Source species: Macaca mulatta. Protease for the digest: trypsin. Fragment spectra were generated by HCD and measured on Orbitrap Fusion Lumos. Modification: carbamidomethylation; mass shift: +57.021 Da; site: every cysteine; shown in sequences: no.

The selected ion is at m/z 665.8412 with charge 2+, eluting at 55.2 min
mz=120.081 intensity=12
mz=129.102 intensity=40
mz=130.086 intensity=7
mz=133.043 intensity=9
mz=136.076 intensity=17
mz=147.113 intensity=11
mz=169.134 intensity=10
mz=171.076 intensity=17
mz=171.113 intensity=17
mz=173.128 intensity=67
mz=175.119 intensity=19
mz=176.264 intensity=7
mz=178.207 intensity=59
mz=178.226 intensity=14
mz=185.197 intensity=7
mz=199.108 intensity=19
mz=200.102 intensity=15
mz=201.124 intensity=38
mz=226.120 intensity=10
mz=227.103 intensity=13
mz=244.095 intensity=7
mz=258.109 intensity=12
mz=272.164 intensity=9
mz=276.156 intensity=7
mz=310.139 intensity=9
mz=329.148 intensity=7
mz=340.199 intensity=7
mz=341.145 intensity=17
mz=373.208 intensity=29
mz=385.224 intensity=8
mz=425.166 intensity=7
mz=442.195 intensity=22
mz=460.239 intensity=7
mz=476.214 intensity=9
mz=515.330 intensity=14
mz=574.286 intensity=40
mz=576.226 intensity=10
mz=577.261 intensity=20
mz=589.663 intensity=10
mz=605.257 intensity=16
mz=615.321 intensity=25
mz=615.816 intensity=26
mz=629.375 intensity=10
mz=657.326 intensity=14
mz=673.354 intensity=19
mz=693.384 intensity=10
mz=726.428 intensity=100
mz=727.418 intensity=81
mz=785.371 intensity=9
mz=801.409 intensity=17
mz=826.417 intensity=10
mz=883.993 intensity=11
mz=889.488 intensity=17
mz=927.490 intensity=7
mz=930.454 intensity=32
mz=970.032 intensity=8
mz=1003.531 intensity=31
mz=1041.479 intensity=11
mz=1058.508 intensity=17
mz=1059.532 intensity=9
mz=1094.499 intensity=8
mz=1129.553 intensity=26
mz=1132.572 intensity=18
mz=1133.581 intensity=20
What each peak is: 726.428 y7, 1003.531 y9, 615.321 y11^2, 442.195 b4, 1133.581 y10 iso1, 577.261 a5, 175.119 y1, 199.108 b2, 1132.572 y10, 889.488 y8, 341.145 int PEN, 136.076 Y immonium, 171.113 a2, 605.257 b5, 515.330 y5, 657.326 precursor-17^2, 629.375 y6, 310.139 b3-18, 425.166 b4-17
Peptide matches:
#1 TPENYPNGGLIR	firm, 99%
Elemental formula: C58H91N17O19
Mass error: +0.1 ppm
Bond coverage: 8 of 11
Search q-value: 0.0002
Residues the ladder does not order: G8-I11